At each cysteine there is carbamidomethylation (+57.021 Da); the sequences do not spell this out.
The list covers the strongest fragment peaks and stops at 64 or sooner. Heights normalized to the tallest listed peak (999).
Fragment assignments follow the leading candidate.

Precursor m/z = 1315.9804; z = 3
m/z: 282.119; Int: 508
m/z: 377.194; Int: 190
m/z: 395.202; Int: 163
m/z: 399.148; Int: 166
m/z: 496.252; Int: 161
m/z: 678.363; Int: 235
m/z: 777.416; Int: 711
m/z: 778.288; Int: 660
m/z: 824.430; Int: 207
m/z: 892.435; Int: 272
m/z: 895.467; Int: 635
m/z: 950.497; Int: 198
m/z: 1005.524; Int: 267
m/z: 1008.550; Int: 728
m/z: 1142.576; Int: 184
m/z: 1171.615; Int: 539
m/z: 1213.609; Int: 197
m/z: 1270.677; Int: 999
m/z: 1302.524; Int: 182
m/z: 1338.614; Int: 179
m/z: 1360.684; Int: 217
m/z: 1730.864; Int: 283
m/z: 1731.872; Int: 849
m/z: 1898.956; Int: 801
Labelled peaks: [(282.12, "b3"), (377.19, "b4-H2O"), (395.20, "b4"), (399.15, "int PADD"), (496.25, "b5"), (678.36, "b7-H2O"), (777.42, "y7"), (824.43, "b8"), (892.44, "y8"), (895.47, "b9"), (1005.52, "y9"), (1008.55, "b10"), (1142.58, "y10"), (1171.62, "b11"), (1213.61, "y11"), (1270.68, "b12"), (1338.61, "y25++"), (1360.68, "y12"), (1730.86, "y16"), (1898.96, "y18")]
Top hit: GHSITSLQAIYVPADDYTDPAPATTFAHLDATTELSR 90%

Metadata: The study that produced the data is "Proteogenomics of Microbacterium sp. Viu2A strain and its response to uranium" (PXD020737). Sampled organism(s): Microbacterium sp. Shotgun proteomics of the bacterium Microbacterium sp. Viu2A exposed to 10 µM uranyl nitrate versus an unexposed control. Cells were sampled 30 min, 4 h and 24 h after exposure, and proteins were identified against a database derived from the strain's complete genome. Digestion of the proteins employed trypsin. Data were collected on Q Exactive HF.